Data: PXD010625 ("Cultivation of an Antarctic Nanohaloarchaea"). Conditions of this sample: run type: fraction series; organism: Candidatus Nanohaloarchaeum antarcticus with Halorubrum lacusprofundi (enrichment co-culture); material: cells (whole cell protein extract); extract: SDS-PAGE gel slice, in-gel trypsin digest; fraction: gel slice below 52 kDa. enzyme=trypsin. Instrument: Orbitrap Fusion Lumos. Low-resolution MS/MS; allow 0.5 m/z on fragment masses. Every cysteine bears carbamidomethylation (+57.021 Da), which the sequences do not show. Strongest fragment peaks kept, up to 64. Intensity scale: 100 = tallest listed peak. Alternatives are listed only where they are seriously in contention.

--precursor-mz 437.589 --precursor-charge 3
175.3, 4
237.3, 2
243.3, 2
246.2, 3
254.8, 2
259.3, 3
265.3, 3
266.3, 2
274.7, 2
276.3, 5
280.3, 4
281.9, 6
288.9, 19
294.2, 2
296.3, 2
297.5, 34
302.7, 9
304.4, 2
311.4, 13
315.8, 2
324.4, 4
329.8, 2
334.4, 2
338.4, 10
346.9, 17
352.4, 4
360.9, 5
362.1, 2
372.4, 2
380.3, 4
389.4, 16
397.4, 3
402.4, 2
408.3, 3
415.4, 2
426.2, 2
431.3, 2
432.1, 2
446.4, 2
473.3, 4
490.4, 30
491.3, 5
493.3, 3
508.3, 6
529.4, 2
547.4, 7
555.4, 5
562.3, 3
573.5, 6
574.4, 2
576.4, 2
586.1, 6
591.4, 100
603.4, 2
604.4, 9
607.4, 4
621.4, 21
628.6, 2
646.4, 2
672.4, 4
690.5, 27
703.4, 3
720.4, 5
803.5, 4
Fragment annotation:
276.3 y2
389.4 y3
490.4 y4
591.4 y5
690.5 y6
380.3 b3
508.3 b4
621.4 b5
311.4 b5(2+)
720.4 b6
360.9 b6(2+)
473.3 y4-NH3
603.4 b5-H2O
604.4 b5-NH3
Top hit: KHNQLVTTITR (very high)
Backbone bonds with an ion: 7 of 10 | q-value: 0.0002 | Precursor neutral mass: 1309.745 Da | Stretches of unproven order: K1-N3, T10-R11